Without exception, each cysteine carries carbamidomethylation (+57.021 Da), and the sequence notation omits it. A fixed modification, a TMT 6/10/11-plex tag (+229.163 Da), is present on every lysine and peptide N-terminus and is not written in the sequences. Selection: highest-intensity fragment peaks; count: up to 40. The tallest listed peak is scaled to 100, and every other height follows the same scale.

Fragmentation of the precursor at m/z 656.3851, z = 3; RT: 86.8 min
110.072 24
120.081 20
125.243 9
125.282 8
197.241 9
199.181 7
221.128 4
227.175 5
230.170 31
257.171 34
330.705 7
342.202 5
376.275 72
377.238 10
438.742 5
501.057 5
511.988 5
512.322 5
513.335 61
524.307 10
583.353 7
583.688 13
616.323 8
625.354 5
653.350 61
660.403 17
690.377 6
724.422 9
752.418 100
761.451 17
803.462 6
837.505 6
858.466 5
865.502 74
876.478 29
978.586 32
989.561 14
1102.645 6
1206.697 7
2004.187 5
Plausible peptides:
* FFEVILIDTFHK | near certain
Modified residues: only the fixed ones
Share of listed intensity explained: 88%
Bonds covered: 11 of 11
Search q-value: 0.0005
Observed mass: 1966.133 Da
Annotation:
* 752.42 = b4
* 865.50 = b5
* 376.28 = y1
* 653.35 = b3
* 513.34 = y2
* 257.17 = y2++
* 978.59 = b6
* 230.17 = tag ion
* 876.48 = y5
* 110.07 = H immonium
* 120.08 = F immonium
* 660.40 = y3
* 761.45 = y4
* 989.56 = y6
* 377.24 = b1
* 524.31 = b2
* 724.42 = a4
* 1206.70 = b8
* 330.71 = y3++
* 199.18 = int. IL-CO
* 837.51 = a5
* 1102.65 = y7
* 438.74 = y5++
* 227.18 = int. IL
* 858.47 = y5-H2O
* 342.20 = int. EVI
* 625.35 = a3

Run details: Organism(s): Gadus morhua. Sample details: material: liver. The peptides come from proteins digested with trypsin. The measurements used Q Exactive as the mass spectrometer and HCD for fragmentation.